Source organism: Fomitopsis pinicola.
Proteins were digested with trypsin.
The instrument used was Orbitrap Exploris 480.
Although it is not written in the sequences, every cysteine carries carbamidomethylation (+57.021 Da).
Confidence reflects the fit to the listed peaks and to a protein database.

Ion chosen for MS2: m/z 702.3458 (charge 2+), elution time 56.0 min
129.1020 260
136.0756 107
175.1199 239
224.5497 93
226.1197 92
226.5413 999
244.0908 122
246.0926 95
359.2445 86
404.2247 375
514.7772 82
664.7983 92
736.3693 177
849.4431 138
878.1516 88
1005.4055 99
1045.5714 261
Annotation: 1045.5714 y9 | 175.1199 y1 | 736.3693 y6 | 849.4431 y7 | 244.0908 b2 | 514.7772 y9-NH3^2
Interpretation: NEDPVILTSEMR (prob. 0.90)
Precursor error: +0.6 ppm | Matched intensity: 30% | From protein: Actin-like ATPase domain-containing protein (FOMPIDRAFT_1024442, S8E252) | Position in protein: 794-805 | Order not fixed by the main ion series: N1-E2, P4-V5, L7-M11